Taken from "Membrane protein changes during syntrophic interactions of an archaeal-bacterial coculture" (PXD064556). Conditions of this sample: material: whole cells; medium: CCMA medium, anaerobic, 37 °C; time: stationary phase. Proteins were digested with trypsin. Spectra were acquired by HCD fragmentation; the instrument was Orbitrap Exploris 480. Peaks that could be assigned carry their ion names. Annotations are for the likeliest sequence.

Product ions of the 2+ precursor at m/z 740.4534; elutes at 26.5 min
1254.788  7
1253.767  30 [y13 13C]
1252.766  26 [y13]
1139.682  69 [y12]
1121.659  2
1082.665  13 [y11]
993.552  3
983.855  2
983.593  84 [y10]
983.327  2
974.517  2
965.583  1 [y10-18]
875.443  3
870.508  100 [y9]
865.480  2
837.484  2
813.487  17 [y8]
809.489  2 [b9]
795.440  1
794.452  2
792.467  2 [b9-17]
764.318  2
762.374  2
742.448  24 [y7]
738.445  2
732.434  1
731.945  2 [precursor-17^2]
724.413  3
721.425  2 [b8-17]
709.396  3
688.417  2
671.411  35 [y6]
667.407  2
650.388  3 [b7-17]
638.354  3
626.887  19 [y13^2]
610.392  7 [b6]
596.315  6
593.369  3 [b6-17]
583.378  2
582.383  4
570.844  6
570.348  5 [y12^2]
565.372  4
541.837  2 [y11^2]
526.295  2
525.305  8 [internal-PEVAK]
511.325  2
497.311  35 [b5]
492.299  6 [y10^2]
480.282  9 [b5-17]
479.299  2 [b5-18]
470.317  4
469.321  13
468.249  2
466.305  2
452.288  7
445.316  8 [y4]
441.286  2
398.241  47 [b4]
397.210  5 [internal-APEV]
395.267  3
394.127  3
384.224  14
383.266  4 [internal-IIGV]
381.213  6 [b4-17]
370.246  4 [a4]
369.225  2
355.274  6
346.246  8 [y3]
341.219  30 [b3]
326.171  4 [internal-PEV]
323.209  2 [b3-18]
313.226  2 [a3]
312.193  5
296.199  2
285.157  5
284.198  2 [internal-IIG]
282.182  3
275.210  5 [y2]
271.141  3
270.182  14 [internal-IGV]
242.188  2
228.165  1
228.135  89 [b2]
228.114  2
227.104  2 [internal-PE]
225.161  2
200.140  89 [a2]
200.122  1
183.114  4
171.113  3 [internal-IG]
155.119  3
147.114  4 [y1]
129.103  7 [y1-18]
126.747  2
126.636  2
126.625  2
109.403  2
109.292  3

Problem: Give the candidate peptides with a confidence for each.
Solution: NIIGVIGAAPEVAKK
P(correct): 99%
Other possibilities: none found

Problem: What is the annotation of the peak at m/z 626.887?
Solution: m/z 626.887 is identified as y13^2, representing the last 13 residues (IGVIGAAPEVAKK), charge 2+.